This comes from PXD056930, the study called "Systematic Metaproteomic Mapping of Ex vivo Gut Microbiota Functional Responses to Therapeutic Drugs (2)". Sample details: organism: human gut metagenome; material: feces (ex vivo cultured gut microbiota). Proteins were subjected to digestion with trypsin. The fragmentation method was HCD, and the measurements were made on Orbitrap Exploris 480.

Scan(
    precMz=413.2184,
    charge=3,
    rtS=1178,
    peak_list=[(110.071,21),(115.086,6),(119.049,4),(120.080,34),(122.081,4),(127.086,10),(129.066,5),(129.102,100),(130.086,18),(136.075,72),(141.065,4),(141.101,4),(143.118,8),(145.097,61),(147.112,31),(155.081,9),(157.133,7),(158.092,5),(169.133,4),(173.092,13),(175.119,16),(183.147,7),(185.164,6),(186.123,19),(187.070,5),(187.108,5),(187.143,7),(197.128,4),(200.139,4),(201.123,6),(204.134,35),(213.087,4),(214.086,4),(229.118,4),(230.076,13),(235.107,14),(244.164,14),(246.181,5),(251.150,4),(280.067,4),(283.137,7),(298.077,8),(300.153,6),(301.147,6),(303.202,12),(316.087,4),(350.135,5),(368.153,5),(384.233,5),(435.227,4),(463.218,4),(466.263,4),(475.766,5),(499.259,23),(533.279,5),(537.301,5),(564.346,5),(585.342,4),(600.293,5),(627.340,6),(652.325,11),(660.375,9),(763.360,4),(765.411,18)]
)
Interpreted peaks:
  147.112 y1+
  204.134 y2+
  303.202 y3+
  466.263 y4+
  537.301 y5+
  652.325 y6+
  765.411 y7+
  475.766 y9++
  533.279 y10++
  173.092 b2+
  129.102 y1-H2O+
  130.086 y1-NH3+
  186.123 y2-H2O+
  187.108 y2-NH3+
  155.081 b2-H2O+
  145.097 a2+
  300.153 LDA internal
  301.147 DGK internal
  350.135 DAY internal
  463.218 LDAY internal
  136.075 Imm-Y
Candidates, best first: {"TADGKLDAYVGK": "very high"}
Mods: none; Mass error: -1.3 ppm; Share of listed intensity explained: 58%; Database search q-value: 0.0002; Precursor neutral mass: 1236.633 Da; Residues whose order the peaks leave open: T1-A2, G4-K5